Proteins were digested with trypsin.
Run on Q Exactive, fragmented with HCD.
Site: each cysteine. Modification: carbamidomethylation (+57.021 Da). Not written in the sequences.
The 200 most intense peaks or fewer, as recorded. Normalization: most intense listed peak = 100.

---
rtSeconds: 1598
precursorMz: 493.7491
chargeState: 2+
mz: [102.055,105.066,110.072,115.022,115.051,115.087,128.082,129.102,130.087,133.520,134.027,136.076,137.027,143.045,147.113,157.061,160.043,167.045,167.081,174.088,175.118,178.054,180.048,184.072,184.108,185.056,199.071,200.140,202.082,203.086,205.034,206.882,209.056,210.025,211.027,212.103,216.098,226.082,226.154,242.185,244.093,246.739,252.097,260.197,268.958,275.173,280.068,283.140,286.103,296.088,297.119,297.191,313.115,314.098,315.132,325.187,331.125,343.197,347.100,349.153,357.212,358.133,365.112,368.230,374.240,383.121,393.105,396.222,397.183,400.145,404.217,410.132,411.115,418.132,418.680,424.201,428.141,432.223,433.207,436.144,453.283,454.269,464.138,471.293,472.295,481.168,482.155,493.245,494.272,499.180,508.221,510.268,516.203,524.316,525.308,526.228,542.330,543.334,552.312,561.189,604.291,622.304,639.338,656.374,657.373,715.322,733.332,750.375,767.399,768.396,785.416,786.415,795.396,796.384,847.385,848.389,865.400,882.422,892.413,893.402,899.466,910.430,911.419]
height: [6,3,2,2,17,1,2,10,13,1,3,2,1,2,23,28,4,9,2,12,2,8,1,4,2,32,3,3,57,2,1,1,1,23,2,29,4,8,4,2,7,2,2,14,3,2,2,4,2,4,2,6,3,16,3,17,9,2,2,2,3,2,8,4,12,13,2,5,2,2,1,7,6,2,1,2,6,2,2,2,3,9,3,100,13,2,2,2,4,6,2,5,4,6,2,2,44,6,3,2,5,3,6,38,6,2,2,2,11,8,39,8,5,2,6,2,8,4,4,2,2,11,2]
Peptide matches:
#1 SNENAPNIK (prob. 99%)
Molecular formula: C40H67N13O16
Precursor error: +0.8 ppm
Labelled peaks: 471.293 y4, 202.082 b2, 542.330 y5, 785.416 y7, 656.374 y6, 185.056 b2-NH3, 212.103 int. PN, 147.113 y1, 325.187 int. PNI, 314.098 b3-NH3, 260.197 y2, 130.087 y1-NH3, 472.295 y4 iso1, 174.088 a2, 374.240 y3, 767.399 y7-H2O, 129.102 y1-H2O, 454.269 y4-NH3, 331.125 b3, 786.415 y7 iso1, 226.082 int. NE-H2O, 768.396 y7-H2O iso1, 244.093 int. NE, 499.180 b5-NH3, 657.373 y6 iso1, 543.334 y5 iso1, 428.141 b4-NH3, 102.055 immonium E, 396.222 int. APNI, 283.140 int. NAP, 516.203 b5, 216.098 int. NE-CO, 184.072 b2-H2O, 357.212 y3-NH3, 313.115 b3-H2O, 453.283 y4-H2O, 315.132 int. ENA, 242.185 y2-H2O, 203.086 b2 iso1, 297.119 int. ENA-H2O, 397.183 int. NAPN, 358.133 int. NEN, 525.308 y5-NH3, 899.466 y8, 184.108 int. PN-CO